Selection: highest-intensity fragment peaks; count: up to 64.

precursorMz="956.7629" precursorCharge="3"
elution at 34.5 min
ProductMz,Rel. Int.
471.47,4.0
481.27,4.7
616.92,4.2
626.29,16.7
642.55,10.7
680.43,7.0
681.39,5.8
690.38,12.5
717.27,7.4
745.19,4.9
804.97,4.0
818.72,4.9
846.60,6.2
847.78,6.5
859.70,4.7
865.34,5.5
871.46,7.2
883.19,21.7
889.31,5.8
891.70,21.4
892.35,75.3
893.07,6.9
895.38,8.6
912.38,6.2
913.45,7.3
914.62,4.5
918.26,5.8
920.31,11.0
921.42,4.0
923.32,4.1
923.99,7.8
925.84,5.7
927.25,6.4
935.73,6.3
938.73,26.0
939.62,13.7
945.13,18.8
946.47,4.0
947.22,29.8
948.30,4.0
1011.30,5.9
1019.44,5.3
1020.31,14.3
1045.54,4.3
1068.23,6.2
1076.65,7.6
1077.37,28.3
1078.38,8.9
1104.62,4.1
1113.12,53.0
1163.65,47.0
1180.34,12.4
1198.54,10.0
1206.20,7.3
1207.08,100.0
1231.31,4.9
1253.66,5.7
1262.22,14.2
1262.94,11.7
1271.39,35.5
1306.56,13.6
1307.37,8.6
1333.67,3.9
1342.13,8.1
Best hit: ANAAQSTADQAM(ox)STANSAN(deam)QKAEEANEK
Chance of being right: 35%
Other possibilities: ANAAQSTADQAM(ox)STANSANQ(deam)KAEEANEK - 25%; ANAAQSTADQAM(ox)STANSANQKAEEAN(deam)EK - 15%; ANAAQSTADQAM(ox)STAN(deam)SANQKAEEANEK - 10%
Peak labels, taking the likeliest candidate: y(17)^2 = 920.31 | y(19)^2 = 1020.31 | y(20)^2 = 1077.37 | y(21)^2 = 1113.12 | y(22)^2 = 1163.65 | y(23)^2 = 1207.08 | y(24)^2 = 1271.39 | y(25)^2 = 1306.56 | y(26)^2 = 1342.13 | y(26)^3 = 895.38 | y(24)-H2O^2 = 1262.22 | b(7)-H2O = 626.29

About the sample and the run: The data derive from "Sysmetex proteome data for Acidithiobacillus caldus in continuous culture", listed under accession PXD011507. Sample from Acidithiobacillus caldus. Sample details: strain: DSM 8584; genome: GCF_000175575.2; setting: axenic continuous culture, 38 °C; medium: Mackintosh basal salt medium with 5 mM potassium tetrathionate, pH 2.0. Digestion of the proteins employed trypsin. Acquired on LTQ Orbitrap Elite with CID. Fragment m/z values are accurate only to about 0.5.